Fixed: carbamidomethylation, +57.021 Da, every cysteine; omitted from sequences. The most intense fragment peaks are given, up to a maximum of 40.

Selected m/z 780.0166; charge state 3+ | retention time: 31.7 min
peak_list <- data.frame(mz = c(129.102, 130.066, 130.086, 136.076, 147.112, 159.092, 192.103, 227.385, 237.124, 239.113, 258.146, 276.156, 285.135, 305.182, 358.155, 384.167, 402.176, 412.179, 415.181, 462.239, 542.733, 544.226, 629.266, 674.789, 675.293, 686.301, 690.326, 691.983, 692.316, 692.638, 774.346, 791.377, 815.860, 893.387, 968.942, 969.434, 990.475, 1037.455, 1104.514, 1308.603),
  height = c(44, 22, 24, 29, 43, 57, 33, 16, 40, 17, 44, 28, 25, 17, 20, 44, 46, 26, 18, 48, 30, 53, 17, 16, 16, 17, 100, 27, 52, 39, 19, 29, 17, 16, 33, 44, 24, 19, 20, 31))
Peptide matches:
* YTHFDAGTHGFNAQTPMWEK (confidence 99%)
PTMs: none
Formula: C106H144N28O31S
Calculated monoisotopic mass: 2337.0273 Da
Bonds covered: 12 of 19
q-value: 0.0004
Source protein: UPF0304 protein YfbU (yfbU, Q8XCV1)
Taxon: Escherichia coli
Annotation: 129.102 = y1-H2O, 130.066 = y2-NH3++, 130.086 = y1-NH3, 136.076 = Y immonium, 147.112 = y1, 159.092 = W immonium, 237.124 = a2, 239.113 = TH internal, 258.146 = y2-H2O, 276.156 = y2, 285.135 = HF internal, 384.167 = b3-H2O, 402.176 = b3, 415.181 = PMW internal, 462.239 = y3, 544.226 = b10++, 674.789 = b12++, 675.293 = b12++ M+1, 690.326 = y5, 691.983 = y18+++, 692.316 = y18+++ M+1, 774.346 = b14++, 791.377 = y6, 815.860 = b15-H2O++, 893.387 = b8, 968.942 = y17++, 990.475 = y8, 1037.455 = y18++, 1104.514 = y9, 1308.603 = y11

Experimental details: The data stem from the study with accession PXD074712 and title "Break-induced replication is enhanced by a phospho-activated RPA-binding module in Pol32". Organisms in this study: Escherichia coli and Saccharomyces cerevisiae. Sample details: material: recombinant Trx-Pol32 RBM (aa 248-264) fusion protein expressed in E. coli; treatment: in vitro kinase reaction with TAP-tagged Cdc5. Protease for the digest: trypsin. Which instrument and fragmentation? Orbitrap Exploris 480 and HCD.